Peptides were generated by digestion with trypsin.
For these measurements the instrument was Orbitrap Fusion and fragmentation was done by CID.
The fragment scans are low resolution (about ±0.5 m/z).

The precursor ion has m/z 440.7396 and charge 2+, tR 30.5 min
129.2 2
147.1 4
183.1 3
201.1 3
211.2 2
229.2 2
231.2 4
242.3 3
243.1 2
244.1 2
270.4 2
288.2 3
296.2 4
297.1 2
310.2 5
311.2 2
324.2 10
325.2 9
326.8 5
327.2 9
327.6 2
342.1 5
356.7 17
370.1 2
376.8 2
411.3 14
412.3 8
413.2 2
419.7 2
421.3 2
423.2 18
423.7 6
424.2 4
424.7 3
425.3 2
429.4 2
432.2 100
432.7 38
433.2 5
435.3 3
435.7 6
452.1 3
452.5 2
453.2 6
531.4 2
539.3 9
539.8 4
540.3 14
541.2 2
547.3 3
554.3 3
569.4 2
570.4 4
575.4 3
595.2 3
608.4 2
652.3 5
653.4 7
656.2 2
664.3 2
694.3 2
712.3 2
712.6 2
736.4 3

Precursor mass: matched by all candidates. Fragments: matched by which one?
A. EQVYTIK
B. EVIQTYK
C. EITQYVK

B

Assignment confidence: almost certain
Assignments:
147.1: y1+
201.1: a2+
229.2: b2+
310.2: y2+
324.2: b3-H2O+
342.1: b3+
411.3: y3+
432.7: precursor-NH3++
453.2: b4-NH3+
539.3: y4+
554.3: b5-NH3+
652.3: y5+